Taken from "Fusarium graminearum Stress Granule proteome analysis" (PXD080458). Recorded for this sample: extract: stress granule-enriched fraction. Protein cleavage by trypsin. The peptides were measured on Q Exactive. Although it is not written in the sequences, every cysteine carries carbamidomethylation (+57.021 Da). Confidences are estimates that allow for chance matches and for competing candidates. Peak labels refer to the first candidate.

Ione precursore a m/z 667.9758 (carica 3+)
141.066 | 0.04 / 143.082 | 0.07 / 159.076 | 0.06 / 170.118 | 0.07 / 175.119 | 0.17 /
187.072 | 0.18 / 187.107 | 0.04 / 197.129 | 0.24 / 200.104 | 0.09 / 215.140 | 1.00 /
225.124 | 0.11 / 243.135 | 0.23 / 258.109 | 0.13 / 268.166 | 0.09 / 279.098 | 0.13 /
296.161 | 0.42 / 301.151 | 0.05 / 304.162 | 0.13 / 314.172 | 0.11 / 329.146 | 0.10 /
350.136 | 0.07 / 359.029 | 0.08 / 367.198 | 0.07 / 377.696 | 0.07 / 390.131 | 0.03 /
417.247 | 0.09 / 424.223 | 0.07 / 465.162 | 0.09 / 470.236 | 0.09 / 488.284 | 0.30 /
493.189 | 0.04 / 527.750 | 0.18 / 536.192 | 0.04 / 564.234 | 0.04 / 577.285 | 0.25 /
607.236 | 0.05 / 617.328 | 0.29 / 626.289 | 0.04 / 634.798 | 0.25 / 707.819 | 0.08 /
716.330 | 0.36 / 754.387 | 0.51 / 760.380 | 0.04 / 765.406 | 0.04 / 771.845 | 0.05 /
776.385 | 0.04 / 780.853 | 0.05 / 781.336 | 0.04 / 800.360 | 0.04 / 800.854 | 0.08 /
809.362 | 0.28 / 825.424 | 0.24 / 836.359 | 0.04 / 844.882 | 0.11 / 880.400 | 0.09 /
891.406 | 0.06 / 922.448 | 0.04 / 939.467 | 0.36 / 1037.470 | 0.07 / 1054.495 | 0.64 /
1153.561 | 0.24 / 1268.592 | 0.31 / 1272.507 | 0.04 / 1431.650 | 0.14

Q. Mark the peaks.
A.
ion	m/z
y1	175.119
y2	304.162
y3	417.247
y4	488.284
y5	617.328
y6	754.387
y6²⁺	377.696
y7	825.424
y8	939.467
y8²⁺	470.236
y9	1054.495
y9²⁺	527.750
y10	1153.561
y10²⁺	577.285
y11	1268.592
y11²⁺	634.798
y12	1431.650
y12²⁺	716.330
y13²⁺	780.853
y14²⁺	809.362
y15²⁺	844.882
y16²⁺	880.400
b2	243.135
b3	314.172
y8-NH3	922.448
y9-NH3	1037.470
y11-NH3²⁺	626.289
y12-NH3²⁺	707.819
y13-H2O²⁺	771.845
y14-H2O²⁺	800.360
y14-NH3²⁺	800.854
b2-H2O	225.124
b3-H2O	296.161
b4-H2O	367.198
b5-H2O	424.223
a2	215.140
AA internal	143.082
GE-CO internal	159.076
GE internal	187.072
AAG internal	200.104
AGE internal	258.109
YD internal	279.098
VDN internal	329.146
GEY internal	350.136
GEYD internal	465.162

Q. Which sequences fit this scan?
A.
  EIAAGEYDVDNAHEAIER | firm, 99%

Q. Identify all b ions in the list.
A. b2 and b3.

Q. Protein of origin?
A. ACT domain-containing protein (FUG_LOCUS356271, A0A2H3FG69, Gibberella zeae), residues 183 to 200.

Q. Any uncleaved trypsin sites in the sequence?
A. None were missed.